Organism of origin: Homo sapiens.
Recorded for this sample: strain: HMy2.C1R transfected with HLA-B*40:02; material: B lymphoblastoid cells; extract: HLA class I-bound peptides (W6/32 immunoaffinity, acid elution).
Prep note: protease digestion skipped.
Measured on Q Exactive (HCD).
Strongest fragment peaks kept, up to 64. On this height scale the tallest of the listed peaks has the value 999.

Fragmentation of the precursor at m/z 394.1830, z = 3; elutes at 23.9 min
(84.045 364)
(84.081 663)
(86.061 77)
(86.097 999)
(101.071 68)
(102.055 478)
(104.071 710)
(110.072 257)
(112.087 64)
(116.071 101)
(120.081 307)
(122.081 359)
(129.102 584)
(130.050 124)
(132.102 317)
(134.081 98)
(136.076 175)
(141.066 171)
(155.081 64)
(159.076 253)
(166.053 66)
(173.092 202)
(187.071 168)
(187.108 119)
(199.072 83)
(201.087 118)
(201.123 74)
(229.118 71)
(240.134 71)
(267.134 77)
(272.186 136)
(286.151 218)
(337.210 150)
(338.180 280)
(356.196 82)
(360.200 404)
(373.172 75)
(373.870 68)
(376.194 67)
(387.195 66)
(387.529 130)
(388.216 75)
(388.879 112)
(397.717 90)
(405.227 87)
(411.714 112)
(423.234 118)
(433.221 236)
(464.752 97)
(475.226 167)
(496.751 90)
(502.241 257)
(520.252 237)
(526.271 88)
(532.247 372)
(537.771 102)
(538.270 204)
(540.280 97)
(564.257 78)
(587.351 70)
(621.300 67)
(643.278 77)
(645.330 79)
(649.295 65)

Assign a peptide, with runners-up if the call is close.
REFSEGDGRGA
Reliability: very high, 99%
Other possibilities: n/a

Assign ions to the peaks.
E-H2O immonium = 84.05 | E immonium = 102.06 | R-NH3 immonium = 112.09 | F immonium = 120.08 | b2 = 286.15 | y4 = 360.20 | a3 = 405.23 | b3 = 433.22 | y5 = 475.23 | b4-H2O = 502.24 | b4 = 520.25 | y6 = 532.25 | a5 = 621.30 | y7-H2O = 643.28 | b5 = 649.30

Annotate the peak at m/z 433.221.
m/z 433.221 corresponds to b3, i.e. the first 3 residues (REF), charge 1+.

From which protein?
pre-mRNA 3' end processing protein WDR33 (WDR33, Q9C0J8), residues 1059 to 1069.

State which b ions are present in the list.
b2, b3, b4 and b5.

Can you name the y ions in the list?
y4, y5 and y6.